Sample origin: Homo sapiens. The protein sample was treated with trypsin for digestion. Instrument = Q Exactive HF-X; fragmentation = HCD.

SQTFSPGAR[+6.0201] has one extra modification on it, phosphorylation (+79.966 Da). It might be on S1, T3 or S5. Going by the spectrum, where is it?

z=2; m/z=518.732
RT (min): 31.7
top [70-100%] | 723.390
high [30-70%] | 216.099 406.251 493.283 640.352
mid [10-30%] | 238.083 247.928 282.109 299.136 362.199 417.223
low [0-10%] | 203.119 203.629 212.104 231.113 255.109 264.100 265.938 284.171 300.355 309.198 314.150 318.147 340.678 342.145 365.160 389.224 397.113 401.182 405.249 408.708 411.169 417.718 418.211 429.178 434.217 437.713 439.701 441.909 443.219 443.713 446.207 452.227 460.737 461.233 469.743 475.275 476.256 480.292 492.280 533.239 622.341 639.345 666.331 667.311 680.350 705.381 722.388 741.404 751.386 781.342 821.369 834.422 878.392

Checked against b2 at 216.099 and y7 at 821.369: T3 fits, no fit for S1. Fits T3, not S5: b3 at 397.113, y5 at 493.283 and y6 at 640.352. T3 carries the modification: SQT[+79.9663]FSPGAR[+6.0201].

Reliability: 99%
Matched peaks:
y4++ 203.629
b2 216.099
b3-H3PO4 299.136
y3 309.198
y7-H3PO4++ 362.199
y4-NH3 389.224
b3 397.113
y4 406.251
b4-H3PO4 446.207
prec-H3PO4++ 469.743
y5-H2O 475.275
y5-NH3 476.256
y5 493.283
b5-H3PO4 533.239
y6-H2O 622.341
y6 640.352
y7-H3PO4 723.390
y7 821.369